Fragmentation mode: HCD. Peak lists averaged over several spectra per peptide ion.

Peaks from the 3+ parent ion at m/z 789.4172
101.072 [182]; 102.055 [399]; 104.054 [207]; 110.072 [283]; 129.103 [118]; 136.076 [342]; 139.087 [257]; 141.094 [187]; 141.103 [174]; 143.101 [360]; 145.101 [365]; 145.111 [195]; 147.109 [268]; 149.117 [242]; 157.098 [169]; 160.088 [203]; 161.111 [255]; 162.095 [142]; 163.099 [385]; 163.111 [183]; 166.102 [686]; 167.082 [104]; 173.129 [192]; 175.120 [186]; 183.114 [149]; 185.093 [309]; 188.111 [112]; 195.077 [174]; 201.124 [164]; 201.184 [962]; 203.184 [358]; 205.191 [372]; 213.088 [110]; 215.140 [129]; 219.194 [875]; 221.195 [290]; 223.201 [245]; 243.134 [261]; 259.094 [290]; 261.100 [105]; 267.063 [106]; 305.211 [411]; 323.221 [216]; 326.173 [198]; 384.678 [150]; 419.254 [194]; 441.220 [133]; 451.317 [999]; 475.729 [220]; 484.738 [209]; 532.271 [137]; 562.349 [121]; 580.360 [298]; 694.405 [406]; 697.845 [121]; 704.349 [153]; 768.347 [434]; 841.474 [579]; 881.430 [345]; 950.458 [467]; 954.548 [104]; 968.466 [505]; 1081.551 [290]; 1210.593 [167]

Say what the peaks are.
451.317 = y1 +K(itraq8) | 580.360 = y2 +E | 694.405 = y3 +N | 841.474 = y4 +F | 954.548 = y5 +L | 419.254 = b1 +(itraq8)-N | 768.347 = b4 +M(ox)SD | 881.430 = b5 +L | 968.466 = b6 +S | 1081.551 = b7 +L | 1210.593 = b8 +E | 562.349 = y2-H2O | 704.349 = b4-CH4SO | 950.458 = b6-H2O | 102.055 = imm(E) | 104.054 = imm(M) | 305.211 = cleaved tag

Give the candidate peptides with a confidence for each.
(itraq8)-NM(ox)SDLSLETTLFNEK(itraq8) (almost certain)

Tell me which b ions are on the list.
b1, b4, b5, b6, b7 and b8.

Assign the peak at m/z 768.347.
Peak m/z 768.347 -> b4: the first 4 residues (NMSD), charge 1+.

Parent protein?
L-lactate dehydrogenase (lldD, P33232), residues 54 to 68.

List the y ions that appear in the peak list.
y1, y2, y3, y4 and y5.